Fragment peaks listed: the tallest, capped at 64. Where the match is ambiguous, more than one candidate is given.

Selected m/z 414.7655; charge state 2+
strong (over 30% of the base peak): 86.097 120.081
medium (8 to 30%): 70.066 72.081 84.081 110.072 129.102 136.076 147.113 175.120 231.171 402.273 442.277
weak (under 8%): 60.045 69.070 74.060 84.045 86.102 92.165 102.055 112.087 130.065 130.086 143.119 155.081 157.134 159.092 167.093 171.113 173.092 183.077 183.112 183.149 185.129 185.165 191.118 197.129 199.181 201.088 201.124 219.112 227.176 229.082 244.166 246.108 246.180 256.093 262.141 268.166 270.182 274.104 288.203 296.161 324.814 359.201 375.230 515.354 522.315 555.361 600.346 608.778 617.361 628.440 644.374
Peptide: EAIIGVVK [confident]
Elemental formula: C38H69N9O11
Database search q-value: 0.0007
Order taken from the database: E1-A2, G5-V6
Annotated peaks:
147.11	y1
246.18	y2
402.27	y4
515.35	y5
628.44	y6
201.09	b2
129.10	y1-H2O
130.09	y1-NH3
183.08	b2-H2O
296.16	b3-H2O
102.06	a1
173.09	a2
143.12	internal IG-CO
157.13	internal AI-CO
171.11	internal IG
185.13	internal AI
199.18	internal II-CO
227.18	internal II
270.18	internal IGV
72.08	immonium V
84.05	immonium E-H2O
84.08	immonium K-NH3
86.10	immonium L/I

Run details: The sample derives from Mus musculus. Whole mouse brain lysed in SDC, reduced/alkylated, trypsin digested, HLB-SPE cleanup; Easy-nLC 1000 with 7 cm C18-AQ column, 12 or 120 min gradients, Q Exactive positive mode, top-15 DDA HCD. Sample details: material: brain tryptic digest; dose: 100 ng peptide injected. Protease used: trypsin. Note that the data were acquired on Q Exactive with HCD fragmentation.